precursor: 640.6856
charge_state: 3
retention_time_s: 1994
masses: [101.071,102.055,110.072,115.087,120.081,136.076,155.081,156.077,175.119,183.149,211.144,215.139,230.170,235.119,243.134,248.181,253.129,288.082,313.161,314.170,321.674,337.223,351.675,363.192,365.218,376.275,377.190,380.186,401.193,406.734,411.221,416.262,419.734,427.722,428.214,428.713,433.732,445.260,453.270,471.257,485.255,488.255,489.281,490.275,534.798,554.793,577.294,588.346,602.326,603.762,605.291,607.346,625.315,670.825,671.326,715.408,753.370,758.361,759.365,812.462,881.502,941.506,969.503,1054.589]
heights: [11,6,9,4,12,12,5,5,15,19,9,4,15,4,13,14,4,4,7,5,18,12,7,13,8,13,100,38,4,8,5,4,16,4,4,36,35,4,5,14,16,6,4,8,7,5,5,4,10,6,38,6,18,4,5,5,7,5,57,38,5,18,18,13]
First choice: [TMT6plex]-EEHQIIEPLGELQR
ID confidence: near certain, 99%
Modifications: a TMT 6/10/11-plex tag on the N-terminus; Elemental formula: C81[13C]4H139N22[15N]O27; Explained intensity: 43%; Cleavages seen: 10 of 13; From protein: Flagellar M-ring protein (fliF, A0A6P1ZE88); Position in protein: 343-356; Neutral mass: 1919.035 Da
Interpreted peaks:
101.07: Imm-Q
102.06: Imm-E
110.07: Imm-H
175.12: y(1)
230.17: cleaved tag
313.16: b(3) 2+
377.19: b(4) 2+
406.73: y(7) 2+
416.26: y(3)
428.21: int. GELQ
433.73: b(5) 2+
453.27: int. IIEP
471.26: y(8) 2+
488.26: b(2)
490.28: b(6) 2+
554.79: b(7) 2+
602.33: y(5)
625.32: b(3)
715.41: y(6)
753.37: b(4)
812.46: y(7)
941.51: y(8)
1054.59: y(9)

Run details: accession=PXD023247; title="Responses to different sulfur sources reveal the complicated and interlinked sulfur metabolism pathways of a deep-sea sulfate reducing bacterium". Sample species: Oceanidesulfovibrio marinus. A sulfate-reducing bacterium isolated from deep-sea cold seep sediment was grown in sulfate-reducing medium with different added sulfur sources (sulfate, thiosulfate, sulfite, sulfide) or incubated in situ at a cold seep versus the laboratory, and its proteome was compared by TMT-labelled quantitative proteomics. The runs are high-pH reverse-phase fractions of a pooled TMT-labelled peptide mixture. Sample conditions: run type: fraction series; strain: CS1; material: cells. Digestion enzyme: trypsin. Mass spectrometer: Q Exactive Plus. Fragmentation method: HCD.